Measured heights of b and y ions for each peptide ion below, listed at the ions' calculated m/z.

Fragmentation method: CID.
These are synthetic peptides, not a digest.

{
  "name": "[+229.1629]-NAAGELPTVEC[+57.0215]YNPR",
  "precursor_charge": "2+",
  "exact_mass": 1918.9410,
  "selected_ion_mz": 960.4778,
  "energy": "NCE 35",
  "MZ": [272.172, 344.213, 386.215, 415.250, 486.287, 543.309, 549.278, 672.351, 709.309, 717.838, 785.435, 838.351, 882.488, 937.420, 983.536, 1038.467, 1082.604, 1135.520, 1211.647, 1248.604, 1371.678, 1377.647, 1434.668, 1505.705, 1534.741, 1576.742, 1648.784, 1745.837],
  "I": [3, 12, 2, 15, 18, 11, 3, 77, 30, 1, 67, 15, 3, 7, 6, 6, 7, 100, 14, 39, 3, 4, 25, 16, 2, 12, 9, 1],
  "assignment": ["y_2+", "b_1+", "y_3+", "b_2+", "b_3+", "b_4+", "y_4+", "b_5+", "y_5+", "y_12++", "b_6+", "y_6+", "b_7+", "y_7+", "b_8+", "y_8+", "b_9+", "y_9+", "b_10+", "y_10+", "b_11+", "y_11+", "y_12+", "y_13+", "b_12+", "y_14+", "b_13+", "b_14+"]
}

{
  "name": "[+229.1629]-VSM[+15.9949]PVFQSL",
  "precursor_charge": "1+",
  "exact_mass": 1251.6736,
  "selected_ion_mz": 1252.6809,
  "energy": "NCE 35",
  "MZ": [416.271, 494.261, 563.306, 660.359, 690.382, 759.427, 837.417, 906.496, 924.450, 1034.554, 1121.586],
  "I": [17, 3, 41, 3, 42, 42, 4, 53, 8, 100, 52],
  "assignment": ["b_2+", "y_4+", "b_3+", "b_4+", "y_6+", "b_5+", "y_7+", "b_6+", "y_8+", "b_7+", "b_8+"]
}

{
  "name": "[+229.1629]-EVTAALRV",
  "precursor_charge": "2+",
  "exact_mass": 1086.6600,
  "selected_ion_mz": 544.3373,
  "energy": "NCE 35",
  "MZ": [274.187, 359.213, 387.271, 458.281, 485.798, 529.346, 559.329, 630.366, 701.403, 729.462, 814.487],
  "I": [2, 24, 2, 17, 100, 6, 9, 38, 60, 28, 30],
  "assignment": ["y_2+", "b_1+", "y_3+", "b_2+", "b_7++", "y_5+", "b_3+", "b_4+", "b_5+", "y_7+", "b_6+"]
}

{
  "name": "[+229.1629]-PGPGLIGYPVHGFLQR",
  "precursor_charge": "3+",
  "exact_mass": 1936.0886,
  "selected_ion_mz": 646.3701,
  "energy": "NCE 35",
  "MZ": [303.178, 379.209, 384.244, 416.262, 428.743, 477.269, 481.297, 538.319, 558.801, 563.330, 587.312, 620.352, 651.403, 659.379, 687.890, 700.396, 757.410, 761.424, 764.487, 777.433, 805.944, 817.966, 821.508, 856.479, 881.996, 953.532, 984.572, 1116.595, 1173.616, 1180.693],
  "I": [3, 46, 8, 5, 4, 47, 1, 23, 19, 15, 21, 81, 38, 19, 12, 1, 67, 10, 29, 6, 3, 5, 86, 19, 9, 100, 68, 4, 12, 18],
  "assignment": ["y_2+", "y_6++", "b_2+", "y_3+", "y_7++", "y_8++", "b_3+", "b_4+", "y_9++", "y_4+", "y_10++", "y_5+", "b_5+", "b_11++", "b_12++", "y_12++", "y_6+", "b_13++", "b_6+", "y_14++", "y_15++", "b_14++", "b_7+", "y_7+", "b_15++", "y_8+", "b_8+", "y_9+", "y_10+", "b_10+"]
}

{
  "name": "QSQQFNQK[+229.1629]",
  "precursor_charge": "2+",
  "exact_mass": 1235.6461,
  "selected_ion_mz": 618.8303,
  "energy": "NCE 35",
  "MZ": [344.156, 376.276, 383.226, 447.256, 472.215, 504.334, 511.285, 554.801, 733.326, 765.446, 861.385, 893.504, 1021.563],
  "I": [10, 100, 2, 24, 6, 56, 30, 19, 6, 38, 8, 14, 5],
  "assignment": ["b_3+", "y_1+", "y_4++", "y_5++", "b_4+", "y_2+", "y_6++", "y_7++", "b_6+", "y_4+", "b_7+", "y_5+", "y_6+"]
}

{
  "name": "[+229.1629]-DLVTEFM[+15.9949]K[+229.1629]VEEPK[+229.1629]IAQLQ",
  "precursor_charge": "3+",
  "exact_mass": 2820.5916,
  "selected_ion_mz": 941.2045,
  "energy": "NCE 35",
  "MZ": [345.197, 458.281, 459.256, 557.350, 572.340, 578.350, 658.397, 692.406, 719.904, 769.439, 787.440, 833.960, 871.035, 898.481, 929.598, 947.008, 1018.087, 1026.651, 1081.544, 1082.608, 1133.132, 1155.693, 1182.179, 1182.666, 1239.208, 1284.736, 1338.268, 1383.804],
  "I": [19, 9, 7, 14, 2, 2, 5, 2, 14, 23, 30, 100, 91, 54, 12, 2, 16, 47, 2, 7, 26, 14, 5, 12, 19, 14, 2, 7],
  "assignment": ["b_1+", "b_2+", "y_4+", "b_3+", "y_5+", "y_8++", "b_4+", "y_10++", "b_8++", "b_9++", "b_5+", "b_10++", "y_11++", "b_11++", "y_6+", "b_12++", "y_13++", "y_7+", "b_7+", "y_14++", "y_15++", "y_8+", "b_14++", "y_16++", "y_17++", "y_9+", "b_17++", "y_10+"]
}

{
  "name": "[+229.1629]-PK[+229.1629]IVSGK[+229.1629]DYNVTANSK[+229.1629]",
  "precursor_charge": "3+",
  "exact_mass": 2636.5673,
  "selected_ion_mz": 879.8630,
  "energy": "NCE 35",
  "MZ": [375.221, 376.276, 399.286, 448.820, 463.308, 492.336, 563.309, 577.351, 620.822, 648.388, 684.481, 699.476, 749.435, 756.990, 797.565, 799.451, 827.962, 838.521, 848.504, 871.478, 895.543, 896.633, 921.012, 945.077, 962.547, 977.554, 983.665, 995.601, 1031.119, 1040.687, 1088.141, 1125.610, 1131.657, 1156.183, 1240.637, 1512.972, 1654.917, 1741.948],
  "I": [1, 16, 2, 2, 5, 1, 1, 9, 2, 12, 9, 9, 23, 100, 10, 6, 28, 18, 47, 12, 19, 26, 11, 13, 8, 8, 4, 10, 7, 3, 8, 32, 6, 3, 91, 3, 1, 1],
  "assignment": ["y_5++", "y_1+", "b_3++", "b_4++", "y_2+", "b_5++", "y_8++", "y_3+", "y_9++", "y_4+", "b_2+", "b_7++", "y_5+", "b_8++", "b_3+", "y_10++", "y_11++", "b_9++", "y_6+", "y_12++", "b_10++", "b_4+", "y_13++", "b_11++", "y_7+", "y_14++", "b_5+", "b_12++", "b_13++", "b_6+", "b_14++", "y_8+", "b_15++", "y_15++", "y_9+", "b_8+", "y_11+", "y_12+"]
}

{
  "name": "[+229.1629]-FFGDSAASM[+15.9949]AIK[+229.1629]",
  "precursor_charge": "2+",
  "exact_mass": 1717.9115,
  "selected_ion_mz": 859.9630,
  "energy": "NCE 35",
  "MZ": [376.276, 377.239, 489.360, 524.307, 560.397, 581.328, 696.355, 707.432, 783.387, 794.464, 925.462, 936.539, 1012.494, 1023.571, 1195.619, 1230.566, 1342.687, 1343.650],
  "I": [29, 17, 12, 12, 12, 8, 100, 4, 17, 12, 17, 4, 8, 46, 8, 8, 8, 17],
  "assignment": ["y_1+", "b_1+", "y_2+", "b_2+", "y_3+", "b_3+", "b_4+", "y_4+", "b_5+", "y_5+", "b_7+", "y_7+", "b_8+", "y_8+", "y_10+", "b_10+", "y_11+", "b_11+"]
}

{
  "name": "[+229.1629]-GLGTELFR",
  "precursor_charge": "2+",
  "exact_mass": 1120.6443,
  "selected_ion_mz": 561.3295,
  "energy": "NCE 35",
  "MZ": [175.119, 287.192, 322.187, 400.276, 418.237, 435.271, 457.297, 665.362, 687.387, 722.383, 800.472, 835.467, 947.540],
  "I": [15, 13, 4, 17, 6, 61, 7, 6, 100, 23, 87, 9, 44],
  "assignment": ["y_1+", "b_1+", "y_2+", "b_2+", "y_7++", "y_3+", "b_3+", "y_5+", "b_5+", "y_6+", "b_6+", "y_7+", "b_7+"]
}

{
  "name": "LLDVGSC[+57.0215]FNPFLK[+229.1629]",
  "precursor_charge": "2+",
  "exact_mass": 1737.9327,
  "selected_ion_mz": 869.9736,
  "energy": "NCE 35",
  "MZ": [342.202, 376.276, 441.271, 489.360, 498.292, 577.815, 585.324, 636.428, 649.842, 733.481, 745.355, 756.890, 813.432, 847.524, 892.423, 994.592, 1006.466, 1103.519, 1154.623, 1241.655, 1250.587, 1298.677, 1363.672, 1397.745],
  "I": [7, 51, 3, 20, 3, 2, 3, 10, 5, 100, 8, 3, 2, 64, 8, 27, 25, 3, 17, 15, 5, 39, 17, 17],
  "assignment": ["b_3+", "y_1+", "b_4+", "y_2+", "b_5+", "y_7++", "b_6+", "y_3+", "y_9++", "y_4+", "b_7+", "y_11++", "y_12++", "y_5+", "b_8+", "y_6+", "b_9+", "b_10+", "y_7+", "y_8+", "b_11+", "y_9+", "b_12+", "y_10+"]
}

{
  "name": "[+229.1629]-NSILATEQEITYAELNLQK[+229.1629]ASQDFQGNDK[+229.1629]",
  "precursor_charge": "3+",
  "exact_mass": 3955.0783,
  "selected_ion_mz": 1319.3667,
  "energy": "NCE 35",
  "MZ": [376.276, 431.245, 526.764, 544.329, 605.346, 657.413, 662.367, 728.450, 790.426, 829.498, 848.457, 912.486, 937.494, 958.541, 969.028, 1026.050, 1052.521, 1082.592, 1086.599, 1147.113, 1180.580, 1182.632, 1215.642, 1264.163, 1267.612, 1309.726, 1328.726, 1338.649, 1345.244, 1371.229, 1388.760, 1429.774, 1435.750, 1452.790, 1499.780, 1510.303, 1564.301, 1583.837, 1592.837, 1647.867, 1650.343, 1663.874, 1676.377, 1695.907, 1706.885, 1733.399, 1763.427, 1790.912, 1792.917, 1806.943, 1823.965, 1906.001, 1937.049],
  "I": [14, 10, 5, 14, 10, 19, 10, 29, 10, 14, 10, 10, 62, 29, 19, 24, 14, 38, 38, 29, 19, 14, 33, 43, 57, 14, 24, 29, 29, 24, 14, 38, 19, 24, 24, 52, 29, 29, 14, 24, 24, 5, 10, 24, 43, 14, 14, 100, 19, 29, 14, 10, 5],
  "assignment": ["y_1+", "b_2+", "y_7++", "b_3+", "y_3+", "b_4+", "y_4+", "b_5+", "y_5+", "b_6+", "y_11++", "y_12++", "y_6+", "b_7+", "y_13++", "y_14++", "y_7+", "y_15++", "b_8+", "y_16++", "y_8+", "y_17++", "b_9+", "y_18++", "y_9+", "b_19++", "b_10+", "y_10+", "b_20++", "y_20++", "b_21++", "b_11+", "y_21++", "b_22++", "y_22++", "b_23++", "y_23++", "b_24++", "b_12+", "b_25++", "y_25++", "b_13+", "b_26++", "y_11+", "y_26++", "b_27++", "y_27++", "b_28++", "b_14+", "y_28++", "y_12+", "b_15+", "y_13+"]
}

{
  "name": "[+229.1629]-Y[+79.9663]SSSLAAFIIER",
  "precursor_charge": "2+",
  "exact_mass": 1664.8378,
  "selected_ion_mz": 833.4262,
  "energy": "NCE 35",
  "MZ": [304.162, 410.240, 417.246, 473.200, 530.330, 560.232, 647.264, 677.398, 734.296, 748.435, 819.472, 847.380, 918.417, 932.556, 989.454, 1019.588, 1106.620, 1136.523, 1193.652, 1249.607, 1362.691, 1491.733],
  "I": [11, 2, 32, 33, 44, 19, 11, 57, 15, 72, 78, 23, 85, 42, 100, 38, 34, 79, 72, 60, 28, 50],
  "assignment": ["y_2+", "y_7++", "y_3+", "b_1+", "y_4+", "b_2+", "b_3+", "y_5+", "b_4+", "y_6+", "y_7+", "b_5+", "b_6+", "y_8+", "b_7+", "y_9+", "y_10+", "b_8+", "y_11+", "b_9+", "b_10+", "b_11+"]
}